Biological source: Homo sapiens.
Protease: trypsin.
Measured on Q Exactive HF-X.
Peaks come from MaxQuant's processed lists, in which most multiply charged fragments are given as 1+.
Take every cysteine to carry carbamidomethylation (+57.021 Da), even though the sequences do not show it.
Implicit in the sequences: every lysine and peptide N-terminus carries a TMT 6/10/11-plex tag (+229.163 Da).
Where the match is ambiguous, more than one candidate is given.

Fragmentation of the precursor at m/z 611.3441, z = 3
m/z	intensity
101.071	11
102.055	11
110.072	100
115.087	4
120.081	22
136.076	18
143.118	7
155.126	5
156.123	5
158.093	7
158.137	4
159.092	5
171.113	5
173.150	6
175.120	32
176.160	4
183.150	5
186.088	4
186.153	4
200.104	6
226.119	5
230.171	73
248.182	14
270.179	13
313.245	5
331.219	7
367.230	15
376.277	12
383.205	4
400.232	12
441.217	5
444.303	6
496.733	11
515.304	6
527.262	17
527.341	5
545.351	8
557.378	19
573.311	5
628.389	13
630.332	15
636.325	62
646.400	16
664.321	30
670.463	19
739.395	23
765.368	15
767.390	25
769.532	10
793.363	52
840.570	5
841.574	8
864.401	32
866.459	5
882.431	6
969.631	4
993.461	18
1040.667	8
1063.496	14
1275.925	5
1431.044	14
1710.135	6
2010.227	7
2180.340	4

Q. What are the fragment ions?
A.
mz,ion
175.120,y1 +R
557.378,y5
670.463,y6 +L
769.532,y7 +V
840.570,y8 +A
367.230,b1 +H
527.262,b2 +C
664.321,b3 +H
793.363,b4 +E
864.401,b5 +A
496.733,b6++ +Q
1063.496,b7 +A
158.093,y1-NH3
636.325,a3
765.368,a4
143.118,int. AV-CO
171.113,int. AV
200.104,int. AQ
101.071,immonium Q
102.055,immonium E
110.072,immonium H
230.171,intact tag

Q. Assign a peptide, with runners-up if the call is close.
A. HCHEAQAVLGVLLR (confident)

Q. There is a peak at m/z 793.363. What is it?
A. At m/z 793.363: b4, corresponding to the first 4 residues (HCHE), charge 1+.

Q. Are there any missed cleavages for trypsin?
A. The peptide contains none.

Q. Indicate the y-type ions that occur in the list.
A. y1, y5, y6, y7 and y8.